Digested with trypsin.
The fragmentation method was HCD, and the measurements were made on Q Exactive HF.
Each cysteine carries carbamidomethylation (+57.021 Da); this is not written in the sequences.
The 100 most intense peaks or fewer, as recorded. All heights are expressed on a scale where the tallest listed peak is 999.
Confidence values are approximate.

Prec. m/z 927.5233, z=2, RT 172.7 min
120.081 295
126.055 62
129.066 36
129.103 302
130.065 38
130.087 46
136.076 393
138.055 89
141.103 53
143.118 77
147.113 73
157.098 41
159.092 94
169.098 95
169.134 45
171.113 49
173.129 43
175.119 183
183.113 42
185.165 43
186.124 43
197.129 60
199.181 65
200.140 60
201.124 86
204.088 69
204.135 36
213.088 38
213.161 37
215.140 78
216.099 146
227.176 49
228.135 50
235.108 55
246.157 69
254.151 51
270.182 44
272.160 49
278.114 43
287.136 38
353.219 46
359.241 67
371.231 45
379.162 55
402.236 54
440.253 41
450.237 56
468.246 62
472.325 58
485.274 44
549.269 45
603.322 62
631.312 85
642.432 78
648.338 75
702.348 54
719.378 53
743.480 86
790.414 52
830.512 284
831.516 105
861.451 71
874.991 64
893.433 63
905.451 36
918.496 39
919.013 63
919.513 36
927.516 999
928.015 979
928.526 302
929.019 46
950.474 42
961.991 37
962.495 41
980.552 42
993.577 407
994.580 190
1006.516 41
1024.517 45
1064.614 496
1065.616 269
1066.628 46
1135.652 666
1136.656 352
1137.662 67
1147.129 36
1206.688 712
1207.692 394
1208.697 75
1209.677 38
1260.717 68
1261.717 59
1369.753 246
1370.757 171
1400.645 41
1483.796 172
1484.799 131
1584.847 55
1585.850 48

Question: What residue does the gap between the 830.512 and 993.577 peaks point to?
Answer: For a gap of 163.065, the match is tyrosine (Y), with residue mass 163.063.

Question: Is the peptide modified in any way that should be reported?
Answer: No, none to report.

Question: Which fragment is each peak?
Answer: [(129.103, "a2"), (136.076, "imm. Y"), (143.118, "GL-CO internal"), (157.098, "b2"), (171.113, "GL internal"), (175.119, "y1"), (197.129, "LT-H2O internal"), (199.181, "LL-CO internal"), (215.140, "LT internal"), (216.099, "TN internal"), (227.176, "LL internal"), (235.108, "YA internal"), (246.157, "y2"), (254.151, "GLT-H2O internal"), (270.182, "b3"), (272.160, "GLT internal"), (278.114, "NY internal"), (353.219, "b4-H2O"), (359.241, "y3"), (371.231, "b4"), (379.162, "TNY internal"), (468.246, "b5-NH3"), (472.325, "y4"), (485.274, "b5"), (631.312, "b6-NH3"), (642.432, "y6"), (648.338, "b6"), (702.348, "b7-NH3"), (719.378, "b7"), (743.480, "y7"), (790.414, "b8"), (830.512, "y8"), (831.516, "y8+i"), (861.451, "b9"), (927.516, "p(2+)"), (928.015, "p(2+)+i"), (993.577, "y9"), (994.580, "y9+i"), (1024.517, "b10"), (1064.614, "y10"), (1065.616, "y10+i"), (1066.628, "y10+2i"), (1135.652, "y11"), (1136.656, "y11+i"), (1137.662, "y11+2i"), (1206.688, "y12"), (1207.692, "y12+i"), (1208.697, "y12+2i"), (1369.753, "y13"), (1370.757, "y13+i"), (1483.796, "y14"), (1484.799, "y14+i"), (1584.847, "y15"), (1585.850, "y15+i")]

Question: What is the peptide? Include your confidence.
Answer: VGLTNYAAAYSTGLLLAR - 0.99

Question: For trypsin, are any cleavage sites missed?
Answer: There are none.

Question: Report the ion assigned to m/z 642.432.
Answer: That's y6 at m/z 642.432, in other words the last 6 residues (GLLLAR), charge 1+.

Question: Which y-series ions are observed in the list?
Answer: y1, y2, y3, y4, y6, y7, y8, y9, y10, y11, y12, y13, y14 and y15.

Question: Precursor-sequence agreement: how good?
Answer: That is an error of +14.7 ppm, since the calculated m/z is 927.5096.